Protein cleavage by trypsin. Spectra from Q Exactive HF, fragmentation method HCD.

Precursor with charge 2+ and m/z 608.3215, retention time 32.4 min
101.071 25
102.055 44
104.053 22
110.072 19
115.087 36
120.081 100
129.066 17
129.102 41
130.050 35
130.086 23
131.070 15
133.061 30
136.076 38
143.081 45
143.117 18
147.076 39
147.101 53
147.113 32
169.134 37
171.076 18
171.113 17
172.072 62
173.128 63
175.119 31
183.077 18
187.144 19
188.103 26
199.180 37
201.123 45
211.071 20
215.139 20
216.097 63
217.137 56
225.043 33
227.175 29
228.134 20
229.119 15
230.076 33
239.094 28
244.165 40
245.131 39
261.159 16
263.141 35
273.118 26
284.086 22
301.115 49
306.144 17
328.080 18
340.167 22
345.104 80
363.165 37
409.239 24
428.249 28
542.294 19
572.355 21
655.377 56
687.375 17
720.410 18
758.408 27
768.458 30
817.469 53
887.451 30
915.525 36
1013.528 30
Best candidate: NGEFILNPSPK
Probability: 0.99
Chemical formula: C55H86N14O17
Calculated mass: 1214.6295 Da
Mass error: -0.9 ppm
Bonds covered: 8 of 10
Order not fixed by the main ion series: N1-G2, P8-S9
Peak annotations: 102.06 = immonium E; 120.08 = immonium F; 129.10 = y1-H2O; 130.09 = y1-NH3; 147.11 = y1; 172.07 = b2; 244.17 = y2; 263.14 = y5-NH3²⁺; 273.12 = a3; 284.09 = b3-NH3; 301.12 = b3; 428.25 = y4; 542.29 = y5; 655.38 = y6; 768.46 = y7; 915.53 = y8